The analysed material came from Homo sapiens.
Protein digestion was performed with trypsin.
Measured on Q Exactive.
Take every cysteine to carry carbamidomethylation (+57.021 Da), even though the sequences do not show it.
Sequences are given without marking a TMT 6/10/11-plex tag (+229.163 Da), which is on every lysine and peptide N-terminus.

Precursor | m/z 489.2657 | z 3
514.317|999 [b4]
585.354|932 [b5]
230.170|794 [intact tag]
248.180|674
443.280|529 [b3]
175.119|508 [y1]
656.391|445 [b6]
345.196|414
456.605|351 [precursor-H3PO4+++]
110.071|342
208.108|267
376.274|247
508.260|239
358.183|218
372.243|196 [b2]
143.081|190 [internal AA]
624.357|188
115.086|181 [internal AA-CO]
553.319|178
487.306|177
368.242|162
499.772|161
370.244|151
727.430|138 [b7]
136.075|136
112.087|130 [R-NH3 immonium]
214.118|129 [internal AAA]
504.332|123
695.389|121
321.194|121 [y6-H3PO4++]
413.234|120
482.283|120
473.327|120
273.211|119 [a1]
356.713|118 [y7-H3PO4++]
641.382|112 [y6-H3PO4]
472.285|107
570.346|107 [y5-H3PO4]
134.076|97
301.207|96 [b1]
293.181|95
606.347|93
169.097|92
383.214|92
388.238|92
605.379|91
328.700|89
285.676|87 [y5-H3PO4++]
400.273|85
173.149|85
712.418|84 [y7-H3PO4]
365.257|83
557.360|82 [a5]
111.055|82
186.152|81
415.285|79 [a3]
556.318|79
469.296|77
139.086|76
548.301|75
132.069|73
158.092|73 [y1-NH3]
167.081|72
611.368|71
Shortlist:
1. AAAAAAAAAVS[Phospho]RR, probability 99%
Modified residues: phosphorylation on S11 | Calculated mass: 1464.7765 Da | Cleavages seen: 8 of 12 | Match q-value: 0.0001 | Protein: E3 ubiquitin-protein ligase ZFP91 (ZFP91, Q96JP5) | Protein's organism: Homo sapiens | Neutral mass: 1464.775 Da